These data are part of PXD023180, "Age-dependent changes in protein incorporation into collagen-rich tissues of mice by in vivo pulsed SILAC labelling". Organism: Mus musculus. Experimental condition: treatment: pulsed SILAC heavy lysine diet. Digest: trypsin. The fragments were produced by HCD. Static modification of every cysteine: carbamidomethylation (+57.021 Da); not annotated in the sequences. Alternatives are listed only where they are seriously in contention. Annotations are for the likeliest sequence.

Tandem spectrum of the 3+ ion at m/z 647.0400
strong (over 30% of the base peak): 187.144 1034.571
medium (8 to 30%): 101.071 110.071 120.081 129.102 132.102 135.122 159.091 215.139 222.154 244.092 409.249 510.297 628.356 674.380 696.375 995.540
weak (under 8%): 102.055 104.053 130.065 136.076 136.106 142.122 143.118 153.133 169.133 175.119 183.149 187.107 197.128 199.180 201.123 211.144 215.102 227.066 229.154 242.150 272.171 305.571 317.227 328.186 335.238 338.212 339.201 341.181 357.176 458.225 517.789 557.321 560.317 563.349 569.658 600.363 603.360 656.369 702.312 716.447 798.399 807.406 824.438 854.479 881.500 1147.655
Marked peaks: 153.133 -> y1 +K[Label:13C(6)], 338.212 -> y3 +GQ, 409.249 -> y4 +A, 510.297 -> y5 +T, 696.375 -> y6 +W, 824.438 -> y7 +Q, 1034.571 -> y9 +PL, 517.789 -> y9++, 1147.655 -> y10 +L, 215.139 -> b2 +TI, 458.225 -> b4 +QD, 135.122 -> y1-H2O, 136.106 -> y1-NH3, 807.406 -> y7-NH3, 854.479 -> y15-NH3++, 197.128 -> b2-H2O, 187.144 -> a2, 183.149 -> internal LP-CO, 201.123 -> internal IS, 211.144 -> internal LP, 222.154 -> internal SK[Label:13C(6)], 242.150 -> internal IQ, 244.092 -> internal QD, 317.227 -> internal ISK[Label:13C(6)]-H2O, 335.238 -> internal ISK[Label:13C(6)], 339.201 -> internal PLQ, 357.176 -> internal IQD, 101.071 -> immonium Q, 159.091 -> immonium W
Suggested sequence: TIQDISK[Label:13C(6)]LPLQWTAGQK[Label:13C(6)]
Chance of being right: 0.99
Also possible: -
Explained intensity: 64%; Cleavages seen: 10 of 16; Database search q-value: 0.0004; From protein: CD177 antigen (Cd177, Q8R2S8); Taxon: Mus musculus; Precursor neutral mass: 1938.098 Da